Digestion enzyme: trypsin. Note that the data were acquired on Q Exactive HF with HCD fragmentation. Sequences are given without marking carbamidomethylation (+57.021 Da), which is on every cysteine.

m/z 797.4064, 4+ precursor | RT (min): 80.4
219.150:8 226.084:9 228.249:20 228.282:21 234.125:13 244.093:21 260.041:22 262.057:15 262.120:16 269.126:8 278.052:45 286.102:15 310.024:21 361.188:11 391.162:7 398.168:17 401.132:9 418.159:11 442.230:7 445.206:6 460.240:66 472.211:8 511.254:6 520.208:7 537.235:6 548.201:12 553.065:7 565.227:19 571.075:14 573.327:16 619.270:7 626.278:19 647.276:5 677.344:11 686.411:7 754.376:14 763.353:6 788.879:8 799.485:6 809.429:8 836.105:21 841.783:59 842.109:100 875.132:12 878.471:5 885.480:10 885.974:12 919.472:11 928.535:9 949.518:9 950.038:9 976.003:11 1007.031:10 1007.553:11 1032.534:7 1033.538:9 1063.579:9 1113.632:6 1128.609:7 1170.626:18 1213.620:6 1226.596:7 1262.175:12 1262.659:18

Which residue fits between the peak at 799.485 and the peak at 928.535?
The spacing of 129.050 matches glutamate (E), whose residue mass is 129.043.

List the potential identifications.
#1 SSENFVPGNEIDKPCTIKGNAELILPSEK (prob. 99%)

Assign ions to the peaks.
{"int. PGN": 269.126, "b3-H2O": 286.102, "int. NFV": 361.188, "int. ENF": 391.162, "int. PGNE": 398.168, "b4-NH3": 401.132, "b4": 418.159, "y4-H2O": 442.230, "y4": 460.240, "int. PGNEI": 511.254, "a5": 537.235, "b5-NH3": 548.201, "b5": 565.227, "y5": 573.327, "int. PGNEID": 626.278, "b6-NH3": 647.276, "y6": 686.411, "y7": 799.485, "y22³⁺": 809.429, "y23³⁺": 841.783, "y16²⁺": 885.480, "y8": 928.535, "y17²⁺": 949.518, "y18²⁺": 1007.031, "y19²⁺": 1063.579, "y10": 1113.632, "y11": 1170.626, "y22²⁺": 1213.620, "y23²⁺": 1262.175}

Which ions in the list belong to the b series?
b4 and b5.

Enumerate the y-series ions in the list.
y4, y5, y6, y7, y8, y10, y11, y16, y17, y18, y19, y22 and y23.